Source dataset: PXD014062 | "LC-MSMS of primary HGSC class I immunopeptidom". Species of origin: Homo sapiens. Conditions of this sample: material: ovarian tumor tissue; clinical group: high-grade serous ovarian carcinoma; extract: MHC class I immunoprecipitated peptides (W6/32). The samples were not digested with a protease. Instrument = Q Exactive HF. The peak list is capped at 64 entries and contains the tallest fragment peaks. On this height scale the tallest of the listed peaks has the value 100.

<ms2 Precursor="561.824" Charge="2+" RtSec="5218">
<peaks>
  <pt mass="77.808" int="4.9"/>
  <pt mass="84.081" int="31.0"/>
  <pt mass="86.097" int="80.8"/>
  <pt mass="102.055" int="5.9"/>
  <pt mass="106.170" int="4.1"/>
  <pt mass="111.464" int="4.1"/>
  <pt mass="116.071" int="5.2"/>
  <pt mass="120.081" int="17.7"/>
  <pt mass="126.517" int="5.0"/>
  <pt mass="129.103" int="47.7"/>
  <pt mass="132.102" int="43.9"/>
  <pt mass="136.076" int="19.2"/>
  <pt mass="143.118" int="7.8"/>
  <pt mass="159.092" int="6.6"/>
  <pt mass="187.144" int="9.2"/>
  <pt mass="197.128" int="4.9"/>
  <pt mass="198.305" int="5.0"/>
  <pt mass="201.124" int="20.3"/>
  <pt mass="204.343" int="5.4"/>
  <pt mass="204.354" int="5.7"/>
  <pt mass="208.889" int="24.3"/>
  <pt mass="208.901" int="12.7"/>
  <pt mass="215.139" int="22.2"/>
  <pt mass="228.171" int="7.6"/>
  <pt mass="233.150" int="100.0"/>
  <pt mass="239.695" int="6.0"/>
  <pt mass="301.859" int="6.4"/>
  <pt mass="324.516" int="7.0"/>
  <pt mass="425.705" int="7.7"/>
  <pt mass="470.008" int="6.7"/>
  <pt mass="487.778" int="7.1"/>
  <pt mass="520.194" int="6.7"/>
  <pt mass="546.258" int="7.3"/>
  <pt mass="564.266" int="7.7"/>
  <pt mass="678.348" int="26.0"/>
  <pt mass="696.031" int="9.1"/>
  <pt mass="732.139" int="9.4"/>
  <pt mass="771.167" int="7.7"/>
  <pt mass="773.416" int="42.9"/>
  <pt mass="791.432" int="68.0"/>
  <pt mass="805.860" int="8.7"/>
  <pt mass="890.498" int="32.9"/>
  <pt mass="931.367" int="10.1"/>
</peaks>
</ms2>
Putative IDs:
* KVFTDSIVTL - 99%
Modifications: none
Elemental formula: C52H87N11O16
Theoretical neutral mass: 1121.6332 Da
Backbone bonds with an ion: 5 of 9
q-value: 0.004
Taxon: Homo sapiens
Neutral mass: 1121.633 Da
Order not fixed by the main ion series: K1-V2, F3-S6
Fragment matches: immonium K-NH3 84.08, immonium L/I 86.10, immonium F 120.08, y1 132.10, internal SI 201.12, y2-H2O 215.14, b2 228.17, y2 233.15, b6 678.35, b7-H2O 773.42, b7 791.43, b8 890.50